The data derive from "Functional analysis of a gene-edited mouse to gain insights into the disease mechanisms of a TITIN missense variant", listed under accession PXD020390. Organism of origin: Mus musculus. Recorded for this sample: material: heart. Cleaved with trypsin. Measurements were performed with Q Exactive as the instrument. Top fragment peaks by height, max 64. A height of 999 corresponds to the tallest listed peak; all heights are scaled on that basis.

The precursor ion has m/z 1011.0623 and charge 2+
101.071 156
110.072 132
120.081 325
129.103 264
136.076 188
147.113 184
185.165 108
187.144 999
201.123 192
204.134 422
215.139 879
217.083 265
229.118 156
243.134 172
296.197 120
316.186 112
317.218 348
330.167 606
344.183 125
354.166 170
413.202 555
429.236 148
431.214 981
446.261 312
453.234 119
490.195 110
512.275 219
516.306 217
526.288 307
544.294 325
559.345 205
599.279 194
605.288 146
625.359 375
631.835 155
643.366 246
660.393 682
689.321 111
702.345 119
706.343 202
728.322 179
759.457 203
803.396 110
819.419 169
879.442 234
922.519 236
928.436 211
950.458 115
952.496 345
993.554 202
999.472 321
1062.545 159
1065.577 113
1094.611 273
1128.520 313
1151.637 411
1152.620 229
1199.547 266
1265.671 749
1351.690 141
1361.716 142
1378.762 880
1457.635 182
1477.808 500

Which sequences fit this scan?
TITDIVLNGTAYVTLEIGK
Conf.: almost certain, 99%

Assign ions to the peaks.
129.10 = y(1)-H2O | 136.08 = imm Y | 147.11 = y(1) | 187.14 = a(2) | 201.12 = VT internal | 204.13 = y(2) | 215.14 = b(2) | 217.08 = TD internal | 229.12 = DI internal | 243.13 = LE internal | 316.19 = b(3) | 317.22 = y(3) | 330.17 = ITD internal | 344.18 = TLE internal | 413.20 = b(4)-H2O | 429.24 = y(4)-NH3 | 431.21 = b(4) | 446.26 = y(4) | 516.31 = a(5) | 526.29 = b(5)-H2O | 544.29 = b(5) | 559.35 = y(5) | 625.36 = b(6)-H2O | 643.37 = b(6) | 660.39 = y(6) | 759.46 = y(7) | 922.52 = y(8) | 993.55 = y(9) | 1094.61 = y(10) | 1151.64 = y(11) | 1265.67 = y(12) | 1378.76 = y(13)

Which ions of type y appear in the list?
y1, y2, y3, y4, y5, y6, y7, y8, y9, y10, y11, y12 and y13.

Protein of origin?
2,4-dienoyl-CoA reductase [(3E)-enoyl-CoA-producing], mitochondrial (Decr1, Q9CQ62), residues 163 to 181.

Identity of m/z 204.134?
You are looking at y(2) at m/z 204.134, which corresponds to the last 2 residues (GK), charge 1+.